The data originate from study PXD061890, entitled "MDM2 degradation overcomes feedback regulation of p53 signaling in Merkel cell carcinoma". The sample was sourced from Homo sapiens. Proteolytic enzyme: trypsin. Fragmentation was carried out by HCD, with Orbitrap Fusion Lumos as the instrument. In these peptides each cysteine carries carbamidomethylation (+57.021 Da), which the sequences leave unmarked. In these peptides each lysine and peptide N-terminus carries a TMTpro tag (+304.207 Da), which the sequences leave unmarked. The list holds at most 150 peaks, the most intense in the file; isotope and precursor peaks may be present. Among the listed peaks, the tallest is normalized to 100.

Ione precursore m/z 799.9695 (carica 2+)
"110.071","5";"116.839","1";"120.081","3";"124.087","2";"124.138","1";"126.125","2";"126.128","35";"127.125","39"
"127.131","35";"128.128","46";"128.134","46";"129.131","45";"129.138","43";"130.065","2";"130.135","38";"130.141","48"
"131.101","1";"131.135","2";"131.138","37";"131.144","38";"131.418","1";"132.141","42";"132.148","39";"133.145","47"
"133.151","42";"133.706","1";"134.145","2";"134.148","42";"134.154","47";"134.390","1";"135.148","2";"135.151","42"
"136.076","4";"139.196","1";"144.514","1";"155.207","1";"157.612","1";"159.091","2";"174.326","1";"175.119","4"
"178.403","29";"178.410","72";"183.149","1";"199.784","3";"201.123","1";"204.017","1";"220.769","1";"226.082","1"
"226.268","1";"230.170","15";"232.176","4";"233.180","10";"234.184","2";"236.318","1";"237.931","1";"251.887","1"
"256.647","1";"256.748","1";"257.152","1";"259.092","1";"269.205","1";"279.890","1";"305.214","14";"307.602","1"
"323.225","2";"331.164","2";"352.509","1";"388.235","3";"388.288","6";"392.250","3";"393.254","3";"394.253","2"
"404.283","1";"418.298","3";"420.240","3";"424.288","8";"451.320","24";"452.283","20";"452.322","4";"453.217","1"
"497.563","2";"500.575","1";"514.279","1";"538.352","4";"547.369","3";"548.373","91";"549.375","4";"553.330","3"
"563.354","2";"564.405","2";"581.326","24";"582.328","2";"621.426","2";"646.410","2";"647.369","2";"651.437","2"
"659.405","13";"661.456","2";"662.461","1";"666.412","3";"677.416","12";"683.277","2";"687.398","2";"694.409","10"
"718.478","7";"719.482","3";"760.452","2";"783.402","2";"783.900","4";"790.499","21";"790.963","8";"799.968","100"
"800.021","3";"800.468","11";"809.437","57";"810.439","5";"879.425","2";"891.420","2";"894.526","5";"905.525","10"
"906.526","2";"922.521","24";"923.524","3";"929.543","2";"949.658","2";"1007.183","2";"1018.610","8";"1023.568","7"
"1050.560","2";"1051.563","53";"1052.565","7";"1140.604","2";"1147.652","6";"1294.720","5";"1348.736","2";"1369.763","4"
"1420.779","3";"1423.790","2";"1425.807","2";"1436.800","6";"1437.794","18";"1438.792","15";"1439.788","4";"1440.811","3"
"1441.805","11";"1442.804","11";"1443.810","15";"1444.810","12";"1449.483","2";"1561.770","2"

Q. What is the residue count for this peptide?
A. The peptide has 8 residues.

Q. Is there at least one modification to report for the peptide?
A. No, there is none to report.

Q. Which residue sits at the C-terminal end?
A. Lysine, written K.

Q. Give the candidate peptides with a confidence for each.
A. FELDIEPK [confident, 99%]

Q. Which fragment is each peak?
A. 451.320 y1, 548.373 y2, 677.416 y3, 790.499 y4, 905.525 y5, 1018.610 y6, 1147.652 y7, 452.283 b1, 581.326 b2, 694.409 b3, 809.437 b4, 922.521 b5, 1051.563 b6, 659.405 y3-H2O, 424.288 a1, 553.330 a2, 666.412 a3, 894.526 a5, 1023.568 a6, 790.963 prec-H2O²⁺, 799.968 prec²⁺, 120.081 immonium F, 305.214 whole tag, 126.125 tag reporter, 126.128 tag reporter, 127.125 tag reporter, 127.131 tag reporter, 128.128 tag reporter, 128.134 tag reporter, 129.131 tag reporter, 129.138 tag reporter, 130.135 tag reporter, 130.141 tag reporter, 131.135 tag reporter, 131.138 tag reporter, 131.144 tag reporter, 132.141 tag reporter, 132.148 tag reporter, 133.145 tag reporter, 133.151 tag reporter, 134.145 tag reporter, 134.148 tag reporter, 134.154 tag reporter, 135.148 tag reporter, 135.151 tag reporter, 452.322 y1 iso1, 549.375 y2 iso1, 582.328 b2 iso1, 800.468 prec²⁺ iso1, 810.439 b4 iso1, 906.526 y5 iso1, 923.524 b5 iso1, 1052.565 b6 iso1

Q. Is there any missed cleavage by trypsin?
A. None were missed.

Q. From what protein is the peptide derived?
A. Membralin (TMEM259, Q4ZIN3), residues 170 to 177.

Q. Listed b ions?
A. b1, b2, b3, b4, b5 and b6.

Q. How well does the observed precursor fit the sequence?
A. Taking 799.9679 as the calculated m/z, the error equals +2.0 ppm.